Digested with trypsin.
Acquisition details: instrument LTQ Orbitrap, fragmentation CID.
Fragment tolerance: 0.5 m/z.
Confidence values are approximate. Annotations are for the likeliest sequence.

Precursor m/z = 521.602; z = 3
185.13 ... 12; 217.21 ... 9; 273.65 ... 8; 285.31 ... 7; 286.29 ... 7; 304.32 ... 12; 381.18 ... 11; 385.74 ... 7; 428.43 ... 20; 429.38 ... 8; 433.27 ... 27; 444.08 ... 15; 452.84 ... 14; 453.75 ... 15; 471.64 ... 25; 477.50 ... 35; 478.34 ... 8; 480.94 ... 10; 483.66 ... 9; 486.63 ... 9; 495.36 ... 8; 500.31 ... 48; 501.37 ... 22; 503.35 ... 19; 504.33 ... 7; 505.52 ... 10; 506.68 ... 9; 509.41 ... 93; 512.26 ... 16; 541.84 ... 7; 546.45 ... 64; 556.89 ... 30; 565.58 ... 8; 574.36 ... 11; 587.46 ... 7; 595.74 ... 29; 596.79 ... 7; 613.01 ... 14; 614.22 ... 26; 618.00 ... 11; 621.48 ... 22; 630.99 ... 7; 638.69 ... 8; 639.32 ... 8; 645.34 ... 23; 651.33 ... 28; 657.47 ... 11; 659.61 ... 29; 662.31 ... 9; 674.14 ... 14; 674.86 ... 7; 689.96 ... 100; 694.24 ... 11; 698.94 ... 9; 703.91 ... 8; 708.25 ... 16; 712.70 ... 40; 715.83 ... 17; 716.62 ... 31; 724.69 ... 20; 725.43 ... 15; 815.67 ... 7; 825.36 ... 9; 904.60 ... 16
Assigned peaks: y2 +ER (304.32) | y3 +E (433.27) | y4 +L (546.45) | y4++ (273.65) | y5 +I (659.61) | y10++ (639.32) | y11++ +T (689.96) | y12++ +A (725.43) | b2 +IA (185.13) | b8 (904.60) | b8++ (452.84) | b9++ +I (509.41) | y12-H2O++ (716.62) | b9-H2O++ (500.31)
Matches: {"IATSRDEMILEER": "almost certain"}
Modifications: none; Chemical formula: C64H111N19O24S; Calculated monoisotopic mass: 1561.7770 Da; Share of listed intensity explained: 41%; Cleavages seen: 7 of 12; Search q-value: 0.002; Order taken from the database: S4-M8, E12-R13